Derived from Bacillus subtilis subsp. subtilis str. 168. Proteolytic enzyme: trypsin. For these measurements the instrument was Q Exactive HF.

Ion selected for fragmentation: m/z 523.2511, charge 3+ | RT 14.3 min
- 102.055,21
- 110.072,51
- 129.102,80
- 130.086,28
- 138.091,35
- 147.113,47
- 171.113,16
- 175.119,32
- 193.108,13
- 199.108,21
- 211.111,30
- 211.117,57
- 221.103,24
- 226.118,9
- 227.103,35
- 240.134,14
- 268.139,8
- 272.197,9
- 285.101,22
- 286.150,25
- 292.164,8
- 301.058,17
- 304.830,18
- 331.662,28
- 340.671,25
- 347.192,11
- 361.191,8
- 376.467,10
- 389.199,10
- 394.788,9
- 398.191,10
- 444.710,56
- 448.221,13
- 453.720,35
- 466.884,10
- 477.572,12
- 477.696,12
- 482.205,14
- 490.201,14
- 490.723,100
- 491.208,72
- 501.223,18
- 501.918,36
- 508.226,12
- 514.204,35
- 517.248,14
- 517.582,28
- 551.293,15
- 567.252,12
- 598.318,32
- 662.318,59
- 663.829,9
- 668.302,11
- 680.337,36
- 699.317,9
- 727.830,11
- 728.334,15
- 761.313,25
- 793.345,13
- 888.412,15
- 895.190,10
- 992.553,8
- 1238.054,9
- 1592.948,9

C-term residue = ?
Lysine, symbol K.

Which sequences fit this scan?
  LGKDHEPEPAM[+15.9949]AEK, probability 0.99

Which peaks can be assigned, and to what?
{"102.055": "Imm-E", "110.072": "Imm-H", "129.102": "y1-H2O", "130.086": "y1-NH3", "147.113": "y1", "171.113": "b2", "199.108": "b4-NH3²⁺", "331.662": "y6²⁺", "340.671": "b6²⁺", "347.192": "y3", "389.199": "b7²⁺", "444.710": "y8²⁺", "453.720": "b8²⁺", "501.918": "p-CH4SO³⁺", "517.248": "p-H2O³⁺", "517.582": "p-NH3³⁺", "551.293": "b5", "598.318": "y6-CH4SO", "662.318": "y6", "680.337": "b6", "699.317": "y12²⁺", "727.830": "y13²⁺", "728.334": "y13²⁺+i", "888.412": "y8"}